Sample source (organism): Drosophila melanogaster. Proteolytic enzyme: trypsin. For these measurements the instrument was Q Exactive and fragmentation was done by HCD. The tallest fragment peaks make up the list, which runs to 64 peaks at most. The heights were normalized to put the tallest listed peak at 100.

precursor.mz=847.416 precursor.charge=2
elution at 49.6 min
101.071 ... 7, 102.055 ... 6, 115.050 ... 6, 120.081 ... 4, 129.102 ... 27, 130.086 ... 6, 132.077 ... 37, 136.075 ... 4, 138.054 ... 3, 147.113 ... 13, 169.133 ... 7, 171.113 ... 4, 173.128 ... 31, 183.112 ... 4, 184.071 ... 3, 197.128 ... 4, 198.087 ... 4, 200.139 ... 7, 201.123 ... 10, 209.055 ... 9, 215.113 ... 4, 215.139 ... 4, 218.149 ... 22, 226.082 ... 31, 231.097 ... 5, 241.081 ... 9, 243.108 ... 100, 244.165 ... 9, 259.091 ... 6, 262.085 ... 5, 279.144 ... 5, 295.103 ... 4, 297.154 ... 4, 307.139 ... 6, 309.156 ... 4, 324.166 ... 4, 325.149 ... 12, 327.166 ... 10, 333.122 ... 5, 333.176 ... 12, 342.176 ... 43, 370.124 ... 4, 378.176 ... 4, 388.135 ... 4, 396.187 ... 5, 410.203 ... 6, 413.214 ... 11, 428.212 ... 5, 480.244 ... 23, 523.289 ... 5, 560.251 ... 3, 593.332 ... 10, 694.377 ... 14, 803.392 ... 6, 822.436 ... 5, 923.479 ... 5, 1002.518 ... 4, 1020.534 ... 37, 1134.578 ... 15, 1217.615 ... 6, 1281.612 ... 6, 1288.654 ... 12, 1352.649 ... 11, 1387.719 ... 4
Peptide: NQVAM[Oxidation]NPTQTIFDAK (secure)
Molecular formula: C72H116N20O25S; Bond coverage: 13 of 14; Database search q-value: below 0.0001; From protein: Heat shock 70 kDa protein cognate 4 (Hsc70-4, P11147); Residues: 57-71; Observed mass: 1692.817 Da; Order not fixed by the main ion series: N1-Q2
Interpreted peaks: imm Q 101.071; imm F 120.081; y1-H2O 129.102; y1-NH3 130.086; y1 147.113; int VA 171.113; int TI-H2O 197.128; y2-H2O 200.139; y2-NH3 201.123; a2 215.113; int TI 215.139; y2 218.149; b2-NH3 226.082; b2 243.108; int M[Oxidation]N 262.085; int PTQ-H2O 309.156; b3-H2O 324.166; b3-NH3 325.149; int PTQ 327.166; int AM[Oxidation]N 333.122; y3 333.176; b3 342.176; b4-NH3 396.187; b4 413.214; int PTQT 428.212; y4 480.244; b5 560.251; y5 593.332; y6 694.377; y7 822.436; y8 923.479; y9-H2O 1002.518; y9 1020.534; y10 1134.578; y11-CH4SO 1217.615; y11 1281.612; y12-CH4SO 1288.654; y12 1352.649; y13-CH4SO 1387.719